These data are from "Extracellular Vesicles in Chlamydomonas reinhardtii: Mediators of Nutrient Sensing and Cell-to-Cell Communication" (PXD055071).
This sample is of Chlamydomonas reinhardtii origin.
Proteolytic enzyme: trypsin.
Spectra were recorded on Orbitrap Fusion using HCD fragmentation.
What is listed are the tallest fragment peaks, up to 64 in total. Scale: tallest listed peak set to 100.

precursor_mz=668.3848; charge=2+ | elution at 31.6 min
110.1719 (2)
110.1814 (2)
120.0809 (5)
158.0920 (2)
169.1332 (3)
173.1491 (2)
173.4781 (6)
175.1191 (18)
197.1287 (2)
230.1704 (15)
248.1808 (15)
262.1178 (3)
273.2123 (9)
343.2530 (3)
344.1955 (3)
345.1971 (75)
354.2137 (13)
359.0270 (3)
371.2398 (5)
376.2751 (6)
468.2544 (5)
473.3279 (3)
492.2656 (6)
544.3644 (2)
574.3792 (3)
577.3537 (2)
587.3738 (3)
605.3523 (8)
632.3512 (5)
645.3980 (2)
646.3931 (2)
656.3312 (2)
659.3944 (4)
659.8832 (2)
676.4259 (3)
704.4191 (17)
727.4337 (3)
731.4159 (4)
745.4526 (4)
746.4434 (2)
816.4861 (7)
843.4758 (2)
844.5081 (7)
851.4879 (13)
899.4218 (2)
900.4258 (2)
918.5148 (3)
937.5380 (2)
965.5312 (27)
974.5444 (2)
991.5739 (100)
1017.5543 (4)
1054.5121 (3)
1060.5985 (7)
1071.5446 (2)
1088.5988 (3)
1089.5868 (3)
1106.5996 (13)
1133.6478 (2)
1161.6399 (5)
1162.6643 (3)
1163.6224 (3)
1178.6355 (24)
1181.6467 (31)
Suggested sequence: (+229.16)-DFLVFNPVR (confidence 99%)
Mods: a TMT 6/10/11-plex tag on the N-terminus
Elemental formula: C61[13C]4H99N14[15N]O15
Precursor mass error: +0.1 ppm
Share of listed intensity explained: 63%
Backbone bonds with an ion: 7 of 8
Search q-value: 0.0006
Measured neutral mass: 1334.755 Da
Peptide ends: one end was not made by the enzyme
Peak assignments: 175.1191 is y1, 371.2398 is y3, 632.3512 is y5, 731.4159 is y6, 844.5081 is y7, 991.5739 is y8, 345.1971 is b1, 492.2656 is b2, 605.3523 is b3, 704.4191 is b4, 851.4879 is b5, 965.5312 is b6, 158.0920 is y1-NH3, 354.2137 is y3-NH3, 468.2544 is y4-NH3, 974.5444 is y8-NH3, 577.3537 is a3, 676.4259 is a4, 937.5380 is a6, 169.1332 is int. PV-CO, 197.1287 is int. PV, 262.1178 is int. FN, 120.0809 is imm F, 230.1704 is intact tag